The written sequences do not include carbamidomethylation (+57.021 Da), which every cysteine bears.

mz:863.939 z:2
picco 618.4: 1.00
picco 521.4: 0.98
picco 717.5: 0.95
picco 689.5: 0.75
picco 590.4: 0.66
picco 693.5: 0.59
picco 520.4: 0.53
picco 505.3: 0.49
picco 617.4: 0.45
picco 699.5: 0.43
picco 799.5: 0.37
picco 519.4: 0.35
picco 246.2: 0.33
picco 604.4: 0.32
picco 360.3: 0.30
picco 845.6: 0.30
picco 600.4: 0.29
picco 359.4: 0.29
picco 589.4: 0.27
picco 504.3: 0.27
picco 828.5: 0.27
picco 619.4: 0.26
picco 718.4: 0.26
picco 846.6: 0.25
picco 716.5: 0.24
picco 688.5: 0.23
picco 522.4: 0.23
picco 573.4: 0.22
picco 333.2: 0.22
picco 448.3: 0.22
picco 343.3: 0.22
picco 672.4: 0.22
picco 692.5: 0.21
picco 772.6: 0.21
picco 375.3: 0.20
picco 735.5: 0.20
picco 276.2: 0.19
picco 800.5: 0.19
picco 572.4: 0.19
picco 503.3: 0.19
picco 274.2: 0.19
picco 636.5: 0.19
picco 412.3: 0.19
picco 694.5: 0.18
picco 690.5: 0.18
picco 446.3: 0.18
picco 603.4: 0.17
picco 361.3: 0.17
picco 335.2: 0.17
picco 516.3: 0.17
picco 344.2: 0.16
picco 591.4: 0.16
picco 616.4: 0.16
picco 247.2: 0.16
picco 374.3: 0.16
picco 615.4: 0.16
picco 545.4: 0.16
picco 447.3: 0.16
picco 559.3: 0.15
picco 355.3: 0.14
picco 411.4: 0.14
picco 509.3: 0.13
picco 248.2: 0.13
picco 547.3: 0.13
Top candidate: VPGAASSGSADAQAPVSVR [45%]
Annotated peaks:
343.3 y3-H2O
274.2 y2

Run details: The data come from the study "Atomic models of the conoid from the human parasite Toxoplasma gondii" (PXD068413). Sample species: Toxoplasma gondii. Protease for the digest: trypsin. The instrument in this experiment was Orbitrap Eclipse. Expect fragment mass errors of up to 0.5 m/z.